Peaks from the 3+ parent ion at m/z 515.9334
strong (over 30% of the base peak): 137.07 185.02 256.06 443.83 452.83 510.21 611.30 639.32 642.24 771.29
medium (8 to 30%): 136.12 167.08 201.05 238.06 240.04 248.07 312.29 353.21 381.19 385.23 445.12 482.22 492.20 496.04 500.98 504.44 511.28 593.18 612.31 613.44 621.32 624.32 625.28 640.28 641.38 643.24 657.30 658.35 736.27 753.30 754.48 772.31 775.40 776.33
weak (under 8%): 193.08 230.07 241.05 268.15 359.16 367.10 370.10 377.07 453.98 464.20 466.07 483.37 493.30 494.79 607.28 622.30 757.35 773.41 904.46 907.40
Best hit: R(+10.01)TLEEK(+8.01)EQEEAR(+10.01), probability 0.99
Modifications: a heavy SILAC label on R1, a heavy SILAC label on K6 and a heavy SILAC label on R12
Molecular formula: C43[13C]18H104N10[15N]10O25
Precursor mass error: -0.3 ppm
Explained intensity: 52%
Backbone bonds with an ion: 8 of 11
Neutral mass: 1544.778 Da
Order not shown by the fragments: R1-T2, Q8-E9
Peak labels: 639.32 = b_5+ | 771.29 = y_6+ | 256.06 = y_2+ | 642.24 = y_5+ | 443.83 = b_7-H2O++ | 452.83 = b_7++ | 611.30 = a_5+ | 185.02 = y_1+ | 772.31 = y_6+ 13C | 381.19 = b_3+ | 775.40 = b_6+ | 385.23 = y_3+ | 640.28 = b_5+ 13C | 482.22 = a_4+ | 167.08 = y_1-H2O+ | 753.30 = y_6-H2O+ | 621.32 = b_5-H2O+ | 240.04 = a_2+ | 353.21 = a_3+ | 492.20 = b_4-H2O+ | 238.06 = y_2-H2O+ | 776.33 = b_6+ 13C | 193.08 = y_3++ | 757.35 = b_6-H2O+ | 907.40 = y_7+ | 367.10 = y_3-H2O+ | 904.46 = b_7+ | 268.15 = b_2+

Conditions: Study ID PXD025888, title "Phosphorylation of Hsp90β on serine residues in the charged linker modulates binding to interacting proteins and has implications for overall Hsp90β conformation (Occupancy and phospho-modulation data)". The sample under study is from Homo sapiens. What were the spectra measured on? Orbitrap Fusion. Expect fragment mass errors of up to 0.5 m/z.